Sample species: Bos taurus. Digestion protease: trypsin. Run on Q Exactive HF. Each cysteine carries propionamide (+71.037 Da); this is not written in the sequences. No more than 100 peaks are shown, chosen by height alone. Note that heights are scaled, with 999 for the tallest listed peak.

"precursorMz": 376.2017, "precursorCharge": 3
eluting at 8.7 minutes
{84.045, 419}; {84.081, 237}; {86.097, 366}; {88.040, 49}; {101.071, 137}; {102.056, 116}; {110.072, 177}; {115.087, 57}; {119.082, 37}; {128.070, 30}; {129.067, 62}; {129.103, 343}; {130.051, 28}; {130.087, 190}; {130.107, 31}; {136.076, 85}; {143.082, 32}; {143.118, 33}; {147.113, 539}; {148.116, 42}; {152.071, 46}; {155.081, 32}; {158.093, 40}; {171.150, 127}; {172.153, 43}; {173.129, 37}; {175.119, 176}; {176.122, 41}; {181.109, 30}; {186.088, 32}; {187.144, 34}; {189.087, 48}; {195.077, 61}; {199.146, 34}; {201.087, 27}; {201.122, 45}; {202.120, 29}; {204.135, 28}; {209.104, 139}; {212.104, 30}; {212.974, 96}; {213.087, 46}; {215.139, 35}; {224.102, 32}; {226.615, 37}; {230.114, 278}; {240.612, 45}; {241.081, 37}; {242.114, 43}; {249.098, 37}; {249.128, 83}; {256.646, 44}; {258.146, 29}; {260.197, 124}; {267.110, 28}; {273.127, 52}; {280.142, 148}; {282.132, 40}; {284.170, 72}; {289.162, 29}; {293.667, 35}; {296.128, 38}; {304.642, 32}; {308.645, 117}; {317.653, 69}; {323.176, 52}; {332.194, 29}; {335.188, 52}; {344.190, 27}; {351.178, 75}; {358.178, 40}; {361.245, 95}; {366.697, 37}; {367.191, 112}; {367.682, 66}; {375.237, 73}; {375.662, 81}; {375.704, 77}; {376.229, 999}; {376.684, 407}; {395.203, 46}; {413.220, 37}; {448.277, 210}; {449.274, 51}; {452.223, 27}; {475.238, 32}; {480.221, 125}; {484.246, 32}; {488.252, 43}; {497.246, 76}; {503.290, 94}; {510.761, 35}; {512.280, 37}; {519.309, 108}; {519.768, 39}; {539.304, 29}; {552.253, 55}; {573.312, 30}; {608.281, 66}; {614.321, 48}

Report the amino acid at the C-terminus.
K = lysine.

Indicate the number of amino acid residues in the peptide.
Length: 11 residues.

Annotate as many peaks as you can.
147.113,y1
260.197,y2
361.245,y3
448.277,y4
519.309,y5
143.082,b2
280.142,b3
351.178,b4
480.221,b5
240.612,b5++
608.281,b6
304.642,b6++
129.103,y1-H2O
130.087,y1-NH3
484.246,y9-NH3++
519.768,y10-NH3++
296.128,b6-NH3++
115.087,a2
452.223,a5
84.045,E-H2O immonium
84.081,K-NH3 immonium
86.097,L/I immonium
101.071,Q immonium
102.056,E immonium
110.072,H immonium
130.107,y1-H2O isotope
148.116,y1 isotope

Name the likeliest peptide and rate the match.
AAHAEQASTLK 0.99

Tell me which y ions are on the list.
y1, y2, y3, y4 and y5.

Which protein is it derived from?
Nuclear mitotic apparatus protein 1 (NUMA1, A0ABI0P0E9), residues 1154 to 1164.

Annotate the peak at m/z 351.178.
The ion at m/z 351.178 is b4, corresponding to the first 4 residues (AAHA), charge 1+.

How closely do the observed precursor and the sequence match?
The computed m/z is 376.1999; the error is therefore +4.8 ppm.